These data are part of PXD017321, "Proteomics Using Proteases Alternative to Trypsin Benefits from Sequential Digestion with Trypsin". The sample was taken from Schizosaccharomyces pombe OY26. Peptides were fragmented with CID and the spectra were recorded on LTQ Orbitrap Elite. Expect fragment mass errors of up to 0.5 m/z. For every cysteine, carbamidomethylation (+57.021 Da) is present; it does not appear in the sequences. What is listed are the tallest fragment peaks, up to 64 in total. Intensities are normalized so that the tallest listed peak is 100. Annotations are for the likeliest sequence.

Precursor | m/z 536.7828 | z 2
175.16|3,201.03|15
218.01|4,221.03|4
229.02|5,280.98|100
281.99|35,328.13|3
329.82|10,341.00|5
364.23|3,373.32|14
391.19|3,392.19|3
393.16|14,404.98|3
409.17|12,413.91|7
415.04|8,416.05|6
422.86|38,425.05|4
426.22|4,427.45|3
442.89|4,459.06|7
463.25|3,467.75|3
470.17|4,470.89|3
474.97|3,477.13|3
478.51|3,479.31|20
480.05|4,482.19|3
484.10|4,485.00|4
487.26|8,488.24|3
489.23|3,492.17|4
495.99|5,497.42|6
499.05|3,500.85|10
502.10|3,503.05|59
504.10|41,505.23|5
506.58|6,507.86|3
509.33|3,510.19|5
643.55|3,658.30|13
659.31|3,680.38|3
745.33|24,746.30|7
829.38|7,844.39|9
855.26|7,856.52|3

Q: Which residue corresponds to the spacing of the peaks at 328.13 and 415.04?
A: The spacing of 86.91 matches serine (S), whose residue mass is 87.03.

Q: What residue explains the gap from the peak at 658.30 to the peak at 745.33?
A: The gap equals 87.03 and corresponds to serine (S), which has a residue mass of 87.03.

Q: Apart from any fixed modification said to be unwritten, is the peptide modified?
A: Modifications to report: none.

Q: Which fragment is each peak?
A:
y1	175.16
a2	201.03
b2	229.02
b3	328.13
y5^2+	329.82
y6^2+	373.32
y3	393.16
b4	415.04
y7^2+	422.86
y8^2+	479.31
y5	658.30
y5 13C	659.31
b6	680.38
y6	745.33
y6 13C	746.30
y7	844.39

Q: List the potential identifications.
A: DIVSHKSMR - very strong